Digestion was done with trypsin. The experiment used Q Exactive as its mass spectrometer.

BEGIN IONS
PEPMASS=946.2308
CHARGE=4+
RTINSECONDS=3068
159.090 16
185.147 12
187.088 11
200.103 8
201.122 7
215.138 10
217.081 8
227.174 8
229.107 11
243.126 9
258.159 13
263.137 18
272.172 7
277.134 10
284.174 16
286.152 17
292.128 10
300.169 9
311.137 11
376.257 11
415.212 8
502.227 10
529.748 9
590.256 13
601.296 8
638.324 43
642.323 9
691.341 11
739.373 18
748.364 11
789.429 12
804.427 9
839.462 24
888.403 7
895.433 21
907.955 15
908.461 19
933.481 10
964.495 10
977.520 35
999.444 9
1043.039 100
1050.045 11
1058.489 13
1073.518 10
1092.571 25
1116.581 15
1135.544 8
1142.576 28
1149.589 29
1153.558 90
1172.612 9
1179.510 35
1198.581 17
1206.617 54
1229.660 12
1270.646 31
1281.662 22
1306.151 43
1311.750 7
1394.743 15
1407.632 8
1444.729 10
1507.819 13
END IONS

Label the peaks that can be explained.
159.090 = immonium W | 200.103 = int. AQ | 201.122 = int. VT | 217.081 = int. SE | 227.174 = int. IL | 258.159 = a2 | 284.174 = y2 | 286.152 = b2 | 311.137 = int. FY | 502.227 = b4 | 601.296 = b5 | 638.324 = y6 | 739.373 = y7 | 748.364 = b6 | 839.462 = y16^2+ | 895.433 = b7 | 977.520 = y18^2+ | 1043.039 = y19^2+ | 1058.489 = b8 | 1092.571 = y20^2+ | 1135.544 = y11-H2O | 1149.589 = y21^2+ | 1153.558 = y11 | 1206.617 = y22^2+ | 1270.646 = y23^2+ | 1281.662 = y12 | 1306.151 = y24^2+ | 1394.743 = y13 | 1507.819 = y14

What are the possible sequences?
VWSEVFFYLAQNNVMFEGILLKPSMVTPGAEHK (confident)

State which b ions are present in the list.
b2, b4, b5, b6, b7 and b8.

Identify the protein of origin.
Fructose-bisphosphate aldolase 3, chloroplastic (FBA3, Q9ZU52), residues 239 to 271 (other genes whose proteins hold it: 1).